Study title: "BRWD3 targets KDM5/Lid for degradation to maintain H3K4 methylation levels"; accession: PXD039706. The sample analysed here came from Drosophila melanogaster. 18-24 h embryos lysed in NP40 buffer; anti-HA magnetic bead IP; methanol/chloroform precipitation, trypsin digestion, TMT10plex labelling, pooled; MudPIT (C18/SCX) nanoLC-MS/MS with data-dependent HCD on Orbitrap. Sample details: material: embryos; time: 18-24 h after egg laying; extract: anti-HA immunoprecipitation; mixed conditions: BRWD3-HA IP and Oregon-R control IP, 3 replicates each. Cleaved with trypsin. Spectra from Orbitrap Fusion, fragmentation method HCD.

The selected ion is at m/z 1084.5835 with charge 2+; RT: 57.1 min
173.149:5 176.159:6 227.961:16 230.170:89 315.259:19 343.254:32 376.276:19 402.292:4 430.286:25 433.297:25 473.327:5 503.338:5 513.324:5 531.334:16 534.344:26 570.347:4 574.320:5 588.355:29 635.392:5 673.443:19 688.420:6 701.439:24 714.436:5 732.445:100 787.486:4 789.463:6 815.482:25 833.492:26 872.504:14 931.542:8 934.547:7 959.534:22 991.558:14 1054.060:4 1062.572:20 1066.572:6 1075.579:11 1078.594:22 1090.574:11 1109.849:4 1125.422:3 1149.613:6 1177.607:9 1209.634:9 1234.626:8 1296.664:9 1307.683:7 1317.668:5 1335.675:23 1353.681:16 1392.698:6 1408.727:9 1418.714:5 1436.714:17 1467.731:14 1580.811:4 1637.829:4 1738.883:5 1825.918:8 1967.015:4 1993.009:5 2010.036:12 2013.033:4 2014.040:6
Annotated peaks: {"230.170": "intact tag", "315.259": "a1", "343.254": "b1", "376.276": "y1", "402.292": "a2", "430.286": "b2", "433.297": "y2", "503.338": "a3", "513.324": "b3-H2O", "531.334": "b3", "534.344": "y3", "570.347": "b4-H2O", "588.355": "b4", "635.392": "y4", "673.443": "a5", "701.439": "b5", "714.436": "y5-H2O", "732.445": "y5", "787.486": "a6", "815.482": "b6", "833.492": "y6", "872.504": "b7", "931.542": "a8", "934.547": "y7", "959.534": "b8", "991.558": "y8", "1075.579": "precursor-H2O^2+", "1078.594": "y9", "1090.574": "b9", "1149.613": "a10", "1177.607": "b10", "1209.634": "y10", "1234.626": "b11", "1296.664": "y11", "1307.683": "a12", "1317.668": "b12-H2O", "1335.675": "b12", "1353.681": "y12", "1408.727": "a13", "1418.714": "b13-H2O", "1436.714": "b13", "1467.731": "y13", "1580.811": "y14", "1637.829": "y15", "1738.883": "y16", "1825.918": "y17"}
Putative IDs:
1. [TMT6plex]-LSTGLNGSMSGTTPTTGK[TMT6plex] [0.99]
PTMs: a TMT 6/10/11-plex tag on the N-terminus and a TMT 6/10/11-plex tag on K18 | Elemental formula: C85[13C]8H160N22[15N]2O32S | Explained intensity: 86% | Backbone bonds with an ion: 17 of 17 | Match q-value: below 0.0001 | Species: Drosophila melanogaster | Measured neutral mass: 2167.152 Da | Residues the ladder does not order: none